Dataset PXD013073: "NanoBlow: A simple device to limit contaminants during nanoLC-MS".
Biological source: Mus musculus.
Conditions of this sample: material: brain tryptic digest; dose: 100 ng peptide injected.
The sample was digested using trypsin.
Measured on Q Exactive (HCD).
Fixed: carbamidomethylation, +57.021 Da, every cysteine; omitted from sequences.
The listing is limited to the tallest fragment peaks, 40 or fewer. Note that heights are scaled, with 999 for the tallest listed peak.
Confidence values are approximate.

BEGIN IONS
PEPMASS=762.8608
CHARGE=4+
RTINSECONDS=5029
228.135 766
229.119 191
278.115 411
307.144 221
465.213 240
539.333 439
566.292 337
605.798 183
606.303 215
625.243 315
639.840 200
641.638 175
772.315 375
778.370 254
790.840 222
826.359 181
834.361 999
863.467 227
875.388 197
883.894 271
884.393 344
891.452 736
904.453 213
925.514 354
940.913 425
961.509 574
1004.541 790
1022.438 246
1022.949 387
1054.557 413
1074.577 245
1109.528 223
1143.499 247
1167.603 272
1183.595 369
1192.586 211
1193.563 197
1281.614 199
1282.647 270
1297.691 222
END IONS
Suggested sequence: LDSLHPDLIYNVSWNHNGSLFCSACK selected as M+1
Assignment confidence: medium
Also possible: LDSLHPDLIYN(deam)VSWNHNGSLFCSACK (very low)
The extra dalton could be deamidation or an isotope peak.
Protein match: Coronin-1B (Coro1b, Q9WUM3) | Residues: 171-196 | Taxon: Mus musculus | Neutral mass: 3047.414 Da (M+1 peak)
Peak annotations for the leading candidate: 307.144 y2, 465.213 y4, 625.243 y5, 772.315 y6, 1143.499 y10, 790.840 y13^2, 834.361 y14^2, 883.894 y15^2, 940.913 y16^2, 1022.438 y17^2, 229.119 b2, 566.292 b5, 778.370 b7, 891.452 b8, 1004.541 b9, 1167.603 b10, 875.388 y15-NH3^2, 863.467 a8, 278.115 YN internal, 884.393 y15^2+i